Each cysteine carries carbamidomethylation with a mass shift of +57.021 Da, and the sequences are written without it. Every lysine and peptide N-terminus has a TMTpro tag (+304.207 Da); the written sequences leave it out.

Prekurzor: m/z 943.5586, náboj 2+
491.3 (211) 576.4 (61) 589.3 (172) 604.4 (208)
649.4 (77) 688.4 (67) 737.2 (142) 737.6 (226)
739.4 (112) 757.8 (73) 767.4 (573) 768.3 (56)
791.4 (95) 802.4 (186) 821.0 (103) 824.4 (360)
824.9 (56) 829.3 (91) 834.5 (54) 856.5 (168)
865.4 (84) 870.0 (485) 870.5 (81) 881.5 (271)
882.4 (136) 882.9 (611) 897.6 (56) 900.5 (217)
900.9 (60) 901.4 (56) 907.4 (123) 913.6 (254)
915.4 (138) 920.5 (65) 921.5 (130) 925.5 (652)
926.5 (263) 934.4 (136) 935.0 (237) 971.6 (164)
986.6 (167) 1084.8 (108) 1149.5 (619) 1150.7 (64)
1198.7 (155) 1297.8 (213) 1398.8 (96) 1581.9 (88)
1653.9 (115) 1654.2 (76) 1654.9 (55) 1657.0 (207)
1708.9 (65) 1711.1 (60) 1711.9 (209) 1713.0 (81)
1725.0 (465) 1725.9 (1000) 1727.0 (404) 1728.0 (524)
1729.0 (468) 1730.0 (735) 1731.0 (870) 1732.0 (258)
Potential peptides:
  KYALNVTQNAR | confident
Molecular formula: C71[13C]14H142N20[15N]4O23 | Calculated mass: 1885.1031 Da | Precursor mass error: -0.2 ppm | Bond coverage: 9 of 10 | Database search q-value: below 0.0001 | Neutral mass: 1885.103 Da | Order not shown by the fragments: Q8-N9
Peak assignments:
491.3 (211) [unassigned] 576.4 (61) [unassigned] 589.3 (172) [y5] 604.4 (208) [unassigned]
649.4 (77) [b6²⁺] 688.4 (67) [y6] 737.2 (142) [unassigned] 737.6 (226) [b1]
739.4 (112) [unassigned] 757.8 (73) [unassigned] 767.4 (573) [unassigned] 768.3 (56) [unassigned]
791.4 (95) [unassigned] 802.4 (186) [y7] 821.0 (103) [b9²⁺] 824.4 (360) [unassigned]
824.9 (56) [unassigned] 829.3 (91) [unassigned] 834.5 (54) [unassigned] 856.5 (168) [b10²⁺]
865.4 (84) [unassigned] 870.0 (485) [unassigned] 870.5 (81) [unassigned] 881.5 (271) [unassigned]
882.4 (136) [unassigned] 882.9 (611) [unassigned] 897.6 (56) [y8-H2O] 900.5 (217) [b2]
900.9 (60) [unassigned] 901.4 (56) [unassigned] 907.4 (123) [unassigned] 913.6 (254) [unassigned]
915.4 (138) [y8] 920.5 (65) [unassigned] 921.5 (130) [unassigned] 925.5 (652) [unassigned]
926.5 (263) [unassigned] 934.4 (136) [prec-H2O²⁺] 935.0 (237) [unassigned] 971.6 (164) [b3]
986.6 (167) [y9] 1084.8 (108) [b4] 1149.5 (619) [y10] 1150.7 (64) [y10 13C]
1198.7 (155) [b5] 1297.8 (213) [b6] 1398.8 (96) [b7] 1581.9 (88) [unassigned]
1653.9 (115) [unassigned] 1654.2 (76) [unassigned] 1654.9 (55) [unassigned] 1657.0 (207) [unassigned]
1708.9 (65) [unassigned] 1711.1 (60) [unassigned] 1711.9 (209) [b10] 1713.0 (81) [b10 13C]
1725.0 (465) [unassigned] 1725.9 (1000) [unassigned] 1727.0 (404) [unassigned] 1728.0 (524) [unassigned]
1729.0 (468) [unassigned] 1730.0 (735) [unassigned] 1731.0 (870) [unassigned] 1732.0 (258) [unassigned]

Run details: The sample derives from Streptomyces formicae. Experimental condition: material: whole-cell biomass; medium: SFM agar; time: 5 days growth. enzyme=trypsin. Run on Orbitrap Eclipse, fragmented with CID. Low-resolution MS/MS; allow 0.5 m/z on fragment masses.